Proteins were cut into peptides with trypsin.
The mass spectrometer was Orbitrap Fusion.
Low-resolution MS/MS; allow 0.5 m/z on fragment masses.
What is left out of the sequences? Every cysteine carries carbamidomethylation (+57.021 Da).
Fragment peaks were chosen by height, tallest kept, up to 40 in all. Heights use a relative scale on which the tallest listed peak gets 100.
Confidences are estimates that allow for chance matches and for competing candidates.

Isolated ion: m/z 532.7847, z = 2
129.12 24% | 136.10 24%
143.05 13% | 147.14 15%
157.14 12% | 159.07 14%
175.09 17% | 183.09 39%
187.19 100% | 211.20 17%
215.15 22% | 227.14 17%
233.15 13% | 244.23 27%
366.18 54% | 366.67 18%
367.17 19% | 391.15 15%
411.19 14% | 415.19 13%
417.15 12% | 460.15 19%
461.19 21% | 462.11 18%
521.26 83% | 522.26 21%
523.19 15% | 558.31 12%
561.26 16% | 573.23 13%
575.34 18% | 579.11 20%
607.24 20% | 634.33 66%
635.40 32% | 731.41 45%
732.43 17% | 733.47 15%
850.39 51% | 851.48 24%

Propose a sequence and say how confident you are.
TISGSDLFPK 99%

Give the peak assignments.
129.12: y1-H2O; 147.14: y1; 187.19: a2; 215.15: b2; 227.14: y2-NH3; 244.23: y2; 391.15: y3; 561.26: b6; 850.39: y8; 851.48: y8 13C

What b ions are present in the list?
b2 and b6.

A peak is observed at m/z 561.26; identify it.
The peak at m/z 561.26 is the ion b6, which here means the first 6 residues (TISGSD), charge 1+.